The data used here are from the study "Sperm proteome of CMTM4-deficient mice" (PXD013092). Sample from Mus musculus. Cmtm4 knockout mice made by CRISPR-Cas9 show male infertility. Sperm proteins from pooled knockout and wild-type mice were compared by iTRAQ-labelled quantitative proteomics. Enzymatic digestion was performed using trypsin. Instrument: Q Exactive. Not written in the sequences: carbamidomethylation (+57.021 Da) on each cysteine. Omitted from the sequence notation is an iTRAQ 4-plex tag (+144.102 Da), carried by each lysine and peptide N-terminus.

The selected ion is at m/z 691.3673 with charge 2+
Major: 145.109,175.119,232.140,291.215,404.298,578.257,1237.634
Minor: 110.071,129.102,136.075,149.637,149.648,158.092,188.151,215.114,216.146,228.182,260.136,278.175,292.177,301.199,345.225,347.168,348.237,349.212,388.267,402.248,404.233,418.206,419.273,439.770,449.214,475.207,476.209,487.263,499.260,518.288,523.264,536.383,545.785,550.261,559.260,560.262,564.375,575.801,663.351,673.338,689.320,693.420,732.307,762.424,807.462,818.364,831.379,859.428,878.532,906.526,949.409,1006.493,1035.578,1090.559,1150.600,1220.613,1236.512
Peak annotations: 232.140 is y2; 145.109 is tag ion; 175.119 is y1; 807.462 is b4; 1150.600 is b7; 818.364 is y7; 1090.559 is y8; 347.168 is y3; 404.233 is b4^2+; 215.114 is y2-NH3; 158.092 is y1-NH3; 476.209 is y4; 689.320 is y6; 564.375 is b2; 906.526 is b5; 693.420 is b3; 1035.578 is b6; 878.532 is a5; 575.801 is b7^2+; 536.383 is a2; 545.785 is y8^2+; 518.288 is b6^2+; 292.177 is b1
Best match: FKENVEDGR [0.99]
Modified residues: only the fixed ones; Elemental formula: C54[13C]6H96N16[15N]2O19; Precursor error: -2.9 ppm; Cleavages seen: 8 of 8; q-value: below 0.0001; Source protein: Dimethylaniline monooxygenase [N-oxide-forming] 2 (Fmo2, Q8K2I3); Location: 43-51; Species: Mus musculus; Residues the ladder does not order: none